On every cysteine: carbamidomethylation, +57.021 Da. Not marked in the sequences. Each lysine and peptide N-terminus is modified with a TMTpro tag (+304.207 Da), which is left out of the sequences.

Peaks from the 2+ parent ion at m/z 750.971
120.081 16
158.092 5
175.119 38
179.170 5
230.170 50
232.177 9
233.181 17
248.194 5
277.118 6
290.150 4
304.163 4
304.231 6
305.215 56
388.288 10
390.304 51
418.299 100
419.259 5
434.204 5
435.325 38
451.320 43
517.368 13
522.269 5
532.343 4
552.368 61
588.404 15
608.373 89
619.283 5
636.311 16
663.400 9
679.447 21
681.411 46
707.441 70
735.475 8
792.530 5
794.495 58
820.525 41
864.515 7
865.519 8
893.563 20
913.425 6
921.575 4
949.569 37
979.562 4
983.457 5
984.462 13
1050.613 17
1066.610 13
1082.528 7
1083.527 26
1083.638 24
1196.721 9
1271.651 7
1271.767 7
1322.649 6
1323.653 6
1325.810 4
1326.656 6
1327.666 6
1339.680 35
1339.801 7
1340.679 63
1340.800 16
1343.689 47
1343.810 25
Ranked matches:
1. LW[+3.9949]VLETK [90%]
Chemical formula: C58[13C]14H119N11[15N]4O18
Theoretical neutral mass: 1499.9209 Da
Intensity explained: 56%
Bonds covered: 6 of 6
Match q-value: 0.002
Neutral mass: 1499.927 Da
Order taken from the database: none
Labelled peaks:
290.150,int. W[+3.9949]V
305.215,whole tag
390.304,a1
418.299,b1
451.320,y1
552.368,y2
608.373,b2
663.400,y3-H2O
679.447,a3
681.411,y3
707.441,b3
792.530,a4
794.495,y4
820.525,b4
893.563,y5
921.575,a5
949.569,b5
1050.613,b6
1066.610,y6-NH3
1083.638,y6

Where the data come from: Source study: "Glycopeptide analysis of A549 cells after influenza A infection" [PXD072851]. Recorded for this sample: organism: Homo sapiens; influenza A virus; strain: A549; material: cells; fraction: F14. The enzyme used for digestion was trypsin. Acquired with HCD fragmentation.